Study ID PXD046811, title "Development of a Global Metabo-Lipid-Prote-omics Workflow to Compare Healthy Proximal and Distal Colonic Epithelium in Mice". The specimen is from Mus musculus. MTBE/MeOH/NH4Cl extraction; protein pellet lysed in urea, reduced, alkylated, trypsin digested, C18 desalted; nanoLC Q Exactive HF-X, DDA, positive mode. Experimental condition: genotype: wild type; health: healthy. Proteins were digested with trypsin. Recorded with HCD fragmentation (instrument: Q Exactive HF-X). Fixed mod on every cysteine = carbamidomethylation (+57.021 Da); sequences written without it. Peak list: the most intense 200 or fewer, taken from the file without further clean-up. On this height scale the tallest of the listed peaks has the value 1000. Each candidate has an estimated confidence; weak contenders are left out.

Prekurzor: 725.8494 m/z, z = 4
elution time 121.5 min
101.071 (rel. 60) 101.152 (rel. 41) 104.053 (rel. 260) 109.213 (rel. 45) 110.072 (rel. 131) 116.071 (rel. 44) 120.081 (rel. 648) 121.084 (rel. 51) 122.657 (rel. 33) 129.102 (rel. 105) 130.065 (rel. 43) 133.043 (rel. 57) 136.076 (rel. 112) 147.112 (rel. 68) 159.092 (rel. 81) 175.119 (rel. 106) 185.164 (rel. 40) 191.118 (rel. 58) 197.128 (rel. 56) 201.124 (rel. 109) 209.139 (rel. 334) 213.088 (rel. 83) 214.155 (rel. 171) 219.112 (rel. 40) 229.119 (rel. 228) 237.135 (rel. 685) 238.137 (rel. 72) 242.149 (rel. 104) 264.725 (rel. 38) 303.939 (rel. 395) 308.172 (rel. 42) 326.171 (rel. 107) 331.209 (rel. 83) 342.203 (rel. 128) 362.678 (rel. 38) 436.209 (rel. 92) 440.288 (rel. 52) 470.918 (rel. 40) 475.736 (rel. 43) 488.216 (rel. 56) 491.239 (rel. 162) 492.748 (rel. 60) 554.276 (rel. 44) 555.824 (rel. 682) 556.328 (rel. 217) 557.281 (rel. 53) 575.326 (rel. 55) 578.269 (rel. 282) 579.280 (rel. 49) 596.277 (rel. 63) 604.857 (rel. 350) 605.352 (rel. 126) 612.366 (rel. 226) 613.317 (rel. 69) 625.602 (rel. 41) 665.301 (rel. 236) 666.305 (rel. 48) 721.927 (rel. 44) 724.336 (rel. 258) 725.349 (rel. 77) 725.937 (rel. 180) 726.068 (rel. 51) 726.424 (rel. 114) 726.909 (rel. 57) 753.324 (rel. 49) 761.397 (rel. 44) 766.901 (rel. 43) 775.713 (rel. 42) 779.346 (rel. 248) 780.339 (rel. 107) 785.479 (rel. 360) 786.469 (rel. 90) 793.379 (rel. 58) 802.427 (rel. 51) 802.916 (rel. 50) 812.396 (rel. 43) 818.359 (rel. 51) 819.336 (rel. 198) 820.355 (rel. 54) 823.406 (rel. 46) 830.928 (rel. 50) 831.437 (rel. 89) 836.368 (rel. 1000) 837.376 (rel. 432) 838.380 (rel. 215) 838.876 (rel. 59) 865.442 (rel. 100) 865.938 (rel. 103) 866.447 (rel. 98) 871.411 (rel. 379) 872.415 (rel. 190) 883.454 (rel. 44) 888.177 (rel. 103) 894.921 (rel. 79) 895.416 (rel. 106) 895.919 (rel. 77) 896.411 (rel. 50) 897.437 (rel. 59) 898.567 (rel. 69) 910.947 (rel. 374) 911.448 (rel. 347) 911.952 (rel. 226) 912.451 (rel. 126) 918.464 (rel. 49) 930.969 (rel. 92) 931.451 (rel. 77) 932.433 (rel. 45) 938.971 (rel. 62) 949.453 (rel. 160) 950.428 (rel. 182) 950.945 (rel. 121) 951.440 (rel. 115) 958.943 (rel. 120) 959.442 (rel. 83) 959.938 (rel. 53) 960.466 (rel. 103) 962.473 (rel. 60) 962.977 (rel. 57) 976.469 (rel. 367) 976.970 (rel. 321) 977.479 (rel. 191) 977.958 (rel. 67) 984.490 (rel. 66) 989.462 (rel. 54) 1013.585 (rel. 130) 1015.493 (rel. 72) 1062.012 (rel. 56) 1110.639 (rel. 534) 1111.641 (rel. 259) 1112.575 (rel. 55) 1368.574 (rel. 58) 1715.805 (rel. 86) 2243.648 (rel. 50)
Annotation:
y_1 +R 175.119
y_3 +GV 331.209
y_4 +C 491.239
y_5 +S 578.269
y_6 +S 665.301
y_7 +N 779.346
y_8 +G 836.368
y_9 +I 949.453
y_13 1368.574
y_14²⁺ +H 753.324
y_17²⁺ +LVA 894.921
y_18²⁺ +Q 958.943
y_19²⁺ +I 1015.493
b_2 +HV 237.135
b_5 +PFD 596.277
b_6²⁺ +Q 362.678
b_7 +F 871.411
b_7²⁺ 436.209
b_8 +I 984.490
b_8²⁺ 492.748
b_10²⁺ +QL 613.317
b_13²⁺ +VAH 766.901
b_14²⁺ +A 802.427
b_15²⁺ +G 830.928
b_16²⁺ +C 910.947
b_17²⁺ +M 976.469
y_8-H2O 818.359
y_8-NH3 819.336
y_9-H2O 931.451
y_9-NH3 932.433
y_15-NH3²⁺ 780.339
y_18-NH3²⁺ 950.428
a_2 209.139
internal VP 197.128
internal IQ-CO 214.155
internal IQ 242.149
internal VAH 308.172
internal PFDQ 488.216
immonium Q 101.071
immonium M 104.053
immonium H 110.072
immonium F 120.081
immonium C(cam) 133.043
immonium F M+1 121.084
b_2 M+1 238.137
y_6 M+1 666.305
b_15²⁺ M+1 831.437
y_8 M+1 837.376
y_8 M+2 838.380
b_7 M+1 872.415
y_17²⁺ M+1 895.416
y_17²⁺ M+2 895.919
b_16²⁺ M+1 911.448
b_16²⁺ M+2 911.952
b_16²⁺ M+3 912.451
y_18²⁺ M+1 959.442
y_18²⁺ M+2 959.938
b_17²⁺ M+1 976.970
b_17²⁺ M+2 977.479
Assignment: HVPFDQFIQLVAHAGCMIGNSSCGVR
ID confidence: 0.99
Other candidates: none
Calculated monoisotopic mass: 2899.3680 Da; Error: +0.2 ppm; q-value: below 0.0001; Source protein: Bifunctional UDP-N-acetylglucosamine 2-epimerase/N-acetylmannosamine kinase (Gne, Q91WG8); Taxon: Mus musculus; Observed mass: 2899.368 Da